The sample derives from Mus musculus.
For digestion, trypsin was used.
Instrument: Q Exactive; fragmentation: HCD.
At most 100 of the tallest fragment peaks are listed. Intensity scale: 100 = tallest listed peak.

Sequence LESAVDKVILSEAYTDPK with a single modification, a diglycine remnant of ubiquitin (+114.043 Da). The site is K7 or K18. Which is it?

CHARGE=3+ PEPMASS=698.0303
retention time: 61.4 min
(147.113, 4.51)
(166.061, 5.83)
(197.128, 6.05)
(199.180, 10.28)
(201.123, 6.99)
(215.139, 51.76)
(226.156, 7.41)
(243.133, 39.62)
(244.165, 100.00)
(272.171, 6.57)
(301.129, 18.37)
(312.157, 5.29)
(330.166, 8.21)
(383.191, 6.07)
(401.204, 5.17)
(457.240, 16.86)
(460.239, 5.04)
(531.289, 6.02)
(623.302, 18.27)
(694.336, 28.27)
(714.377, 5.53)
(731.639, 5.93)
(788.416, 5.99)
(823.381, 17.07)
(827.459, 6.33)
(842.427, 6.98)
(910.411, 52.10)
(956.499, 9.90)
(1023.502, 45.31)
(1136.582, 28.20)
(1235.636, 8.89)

The modification is located at K7, i.e. LESAVDK(gg)VILSEAYTDPK. Evidence: y2 at 244.165, y8 at 910.411 and y9 at 1023.502. Fits K7. Does not fit K18.

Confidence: 0.99
Peak labels:
y1 +K: 147.11
y2 +P: 244.17
y4 +TD: 460.24
y5 +Y: 623.30
y5^2: 312.16
y6 +A: 694.34
y7 +E: 823.38
y8 +S: 910.41
y9 +L: 1023.50
y10 +I: 1136.58
y11 +V: 1235.64
b2 +LE: 243.13
b3 +S: 330.17
b4 +A: 401.20
b8: 956.50
y2-H2O: 226.16
b4-H2O: 383.19
a2: 215.14
int LS: 201.12
int VDK(gg): 457.24